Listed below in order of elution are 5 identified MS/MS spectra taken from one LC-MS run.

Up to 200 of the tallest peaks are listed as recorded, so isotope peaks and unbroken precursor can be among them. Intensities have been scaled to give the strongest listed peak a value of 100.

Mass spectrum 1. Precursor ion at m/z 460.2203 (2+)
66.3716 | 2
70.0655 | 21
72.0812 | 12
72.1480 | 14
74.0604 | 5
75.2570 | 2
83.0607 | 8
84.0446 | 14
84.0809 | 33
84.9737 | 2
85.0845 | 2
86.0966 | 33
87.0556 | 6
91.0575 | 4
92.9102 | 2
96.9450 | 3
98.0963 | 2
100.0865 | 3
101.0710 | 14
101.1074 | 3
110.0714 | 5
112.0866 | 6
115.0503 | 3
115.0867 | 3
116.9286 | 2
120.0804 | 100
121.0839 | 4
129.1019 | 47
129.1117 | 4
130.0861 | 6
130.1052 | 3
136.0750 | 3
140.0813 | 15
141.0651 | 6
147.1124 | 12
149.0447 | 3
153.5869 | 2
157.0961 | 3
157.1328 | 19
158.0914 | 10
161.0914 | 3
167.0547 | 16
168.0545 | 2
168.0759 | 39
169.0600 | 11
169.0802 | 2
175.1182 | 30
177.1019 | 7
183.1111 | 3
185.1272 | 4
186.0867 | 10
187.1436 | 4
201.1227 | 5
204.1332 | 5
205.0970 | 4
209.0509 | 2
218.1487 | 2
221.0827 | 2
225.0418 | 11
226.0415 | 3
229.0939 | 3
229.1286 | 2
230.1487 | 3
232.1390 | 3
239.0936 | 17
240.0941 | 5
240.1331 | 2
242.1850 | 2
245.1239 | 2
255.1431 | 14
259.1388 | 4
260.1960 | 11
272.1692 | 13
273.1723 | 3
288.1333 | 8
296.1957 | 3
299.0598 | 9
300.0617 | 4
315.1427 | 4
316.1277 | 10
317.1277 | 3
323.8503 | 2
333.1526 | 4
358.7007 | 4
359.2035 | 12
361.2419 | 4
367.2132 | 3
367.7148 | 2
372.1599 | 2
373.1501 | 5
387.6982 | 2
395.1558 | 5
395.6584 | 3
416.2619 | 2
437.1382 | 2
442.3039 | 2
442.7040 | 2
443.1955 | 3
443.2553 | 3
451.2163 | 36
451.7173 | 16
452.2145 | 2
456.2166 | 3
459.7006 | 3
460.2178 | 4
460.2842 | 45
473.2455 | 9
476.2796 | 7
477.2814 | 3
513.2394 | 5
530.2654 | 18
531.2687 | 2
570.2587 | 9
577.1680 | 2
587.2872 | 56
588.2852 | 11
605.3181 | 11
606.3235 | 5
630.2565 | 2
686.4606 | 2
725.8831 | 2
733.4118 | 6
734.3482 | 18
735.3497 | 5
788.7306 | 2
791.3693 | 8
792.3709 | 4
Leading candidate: QGFGGNSPR
Match probability: 99%
Molecular formula: C38H58N14O13 | Theoretical neutral mass: 918.4308 Da | Precursor mass error: -5.1 ppm | From protein: GspL periplasmic domain-containing protein (NITMOv2_2113, A0A0K2GC50) | Precursor neutral mass: 918.426 Da
Annotated peaks: 70.0655 P immonium, 84.0446 Q-NH3 immonium, 87.0556 N immonium, 101.0710 a1, 112.0866 R-NH3 immonium, 115.0503 int GG, 120.0804 F immonium, 121.0839 F immonium iso1, 129.1117 R immonium, 158.0914 a2, 168.0759 b2-H2O, 169.0600 b2-NH3, 169.0802 b2-H2O iso1, 175.1182 y1, 177.1019 int GF-CO, 186.0867 b2, 205.0970 int GF, 229.0939 int GGN, 255.1431 y2-NH3, 272.1692 y2, 273.1723 y2 iso1, 315.1427 b3-H2O, 316.1277 b3-NH3, 317.1277 b3-NH3 iso1, 333.1526 b3, 359.2035 y3, 372.1599 b4-H2O, 373.1501 b4-NH3, 451.2163 parent-H2O(2+), 451.7173 parent-H2O(2+) iso1, 452.2145 parent-H2O(2+) iso2, 456.2166 y4-NH3, 460.2178 parent(2+), 473.2455 y4, 513.2394 y5-NH3, 530.2654 y5, 531.2687 y5 iso1, 570.2587 y6-NH3, 587.2872 y6, 588.2852 y6 iso1, 630.2565 b7-H2O, 734.3482 y7, 735.3497 y7 iso1, 791.3693 y8, 792.3709 y8 iso1

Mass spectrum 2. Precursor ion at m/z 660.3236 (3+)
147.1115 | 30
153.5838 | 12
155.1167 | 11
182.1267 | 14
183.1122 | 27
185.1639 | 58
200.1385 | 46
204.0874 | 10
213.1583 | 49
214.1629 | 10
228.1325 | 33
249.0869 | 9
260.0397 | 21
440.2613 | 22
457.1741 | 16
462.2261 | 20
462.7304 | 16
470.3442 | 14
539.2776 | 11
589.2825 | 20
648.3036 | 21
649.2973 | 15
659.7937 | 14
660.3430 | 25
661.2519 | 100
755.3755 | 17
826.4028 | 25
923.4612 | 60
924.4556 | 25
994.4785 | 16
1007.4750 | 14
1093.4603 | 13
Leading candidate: QVLGPGQGTM[+15.9949]APAGEEHGVK
Match probability: 90%
Molecular formula: C83H135N25O29S | Theoretical neutral mass: 1977.9578 Da | Precursor mass error: -4.5 ppm | From protein: Cupin type-2 domain-containing protein (NITMOv2_3236, A0A0K2GFA1) | Precursor neutral mass: 1977.949 Da
Annotated peaks: 147.1115 y1, 185.1639 int VL-CO, 200.1385 a2, 213.1583 int VL, 214.1629 int VL iso1, 228.1325 b2, 249.0869 int TM[+15.9949], 440.2613 y4, 462.2261 y9(2+), 462.7304 y9(2+) iso1, 755.3755 y7, 826.4028 y8, 923.4612 y9, 994.4785 y10

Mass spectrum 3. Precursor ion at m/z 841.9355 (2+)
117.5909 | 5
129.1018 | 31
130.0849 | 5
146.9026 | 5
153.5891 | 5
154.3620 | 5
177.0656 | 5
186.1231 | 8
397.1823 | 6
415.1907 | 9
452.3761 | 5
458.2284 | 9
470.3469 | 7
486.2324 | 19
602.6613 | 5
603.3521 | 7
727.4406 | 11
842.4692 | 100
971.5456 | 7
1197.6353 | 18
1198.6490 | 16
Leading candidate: DGGKGAPEPTAVQSLQK
Match probability: 90%
Molecular formula: C71H119N21O26 | Theoretical neutral mass: 1681.8635 Da | Precursor mass error: -4.2 ppm | From protein: Outer membrane lipoprotein BamD-like domain-containing protein (NITMOv2_2231, A0A0K2GDF4) | Precursor neutral mass: 1681.856 Da
Annotated peaks: 129.1018 y1-H2O, 130.0849 y1-NH3, 186.1231 int GK, 397.1823 b5-H2O, 415.1907 b5, 486.2324 b6, 603.3521 y5, 971.5456 y9, 1197.6353 y11, 1198.6490 y11 iso1

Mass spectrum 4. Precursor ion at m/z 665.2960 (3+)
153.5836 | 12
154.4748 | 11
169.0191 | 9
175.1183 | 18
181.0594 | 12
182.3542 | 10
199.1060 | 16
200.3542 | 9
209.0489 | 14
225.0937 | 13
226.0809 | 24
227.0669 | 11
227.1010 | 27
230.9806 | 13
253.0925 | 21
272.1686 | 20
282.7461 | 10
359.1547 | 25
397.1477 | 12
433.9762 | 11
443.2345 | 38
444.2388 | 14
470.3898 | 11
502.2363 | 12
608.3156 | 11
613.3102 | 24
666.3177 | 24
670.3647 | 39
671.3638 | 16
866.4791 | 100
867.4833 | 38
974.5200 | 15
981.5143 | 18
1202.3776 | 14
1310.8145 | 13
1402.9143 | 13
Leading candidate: QNGDQDSMHDPVNIGNPR
Match probability: 90%
Molecular formula: C79H124N28O31S | Theoretical neutral mass: 1992.8708 Da | Precursor mass error: -2.3 ppm | From protein: UDP-glucuronate decarboxylase (Uxs, A0A0K2GFL2) | Precursor neutral mass: 1992.866 Da
Annotated peaks: 175.1183 y1, 225.0937 b2-H2O, 226.0809 b2-NH3, 253.0925 int HD, 272.1686 y2, 397.1477 b4-H2O, 443.2345 y4, 444.2388 y4 iso1, 670.3647 y6, 671.3638 y6 iso1, 866.4791 y8, 867.4833 y8 iso1, 981.5143 y9

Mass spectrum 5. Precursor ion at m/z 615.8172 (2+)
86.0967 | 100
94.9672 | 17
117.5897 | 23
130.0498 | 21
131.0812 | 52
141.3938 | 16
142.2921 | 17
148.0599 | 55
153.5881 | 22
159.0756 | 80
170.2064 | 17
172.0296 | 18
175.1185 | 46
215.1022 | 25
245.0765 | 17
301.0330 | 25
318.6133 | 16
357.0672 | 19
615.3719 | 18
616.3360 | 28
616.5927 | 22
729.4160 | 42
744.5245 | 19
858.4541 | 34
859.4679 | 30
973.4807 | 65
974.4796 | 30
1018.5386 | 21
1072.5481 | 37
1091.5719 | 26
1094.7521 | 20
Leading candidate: SAVDELEQAIR
Match probability: 99%
Molecular formula: C51H87N15O20 | Theoretical neutral mass: 1229.6252 Da | Precursor mass error: -4.3 ppm | From protein: Response regulator, LuxR family (NITMOv2_4017, A0A0K2GHK1) | Precursor neutral mass: 1229.620 Da
Annotated peaks: 86.0967 L/I immonium, 131.0812 a2, 159.0756 b2, 175.1185 y1, 729.4160 y6, 858.4541 y7, 973.4807 y8, 974.4796 y8 iso1, 1072.5481 y9

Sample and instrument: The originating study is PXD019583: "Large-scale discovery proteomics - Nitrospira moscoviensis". Source organism: Nitrospira moscoviensis. The sample: run type: fraction series; strain: M-1; genome: NZ_CP011801.1; material: cells; medium: NOB mineral salts medium with nitrite; setting: membrane bioreactor, steady state; extract: soluble protein fraction, high pH reversed-phase fractionated; fraction: high pH fraction 2. Digest: trypsin. Source instrument: Q Exactive.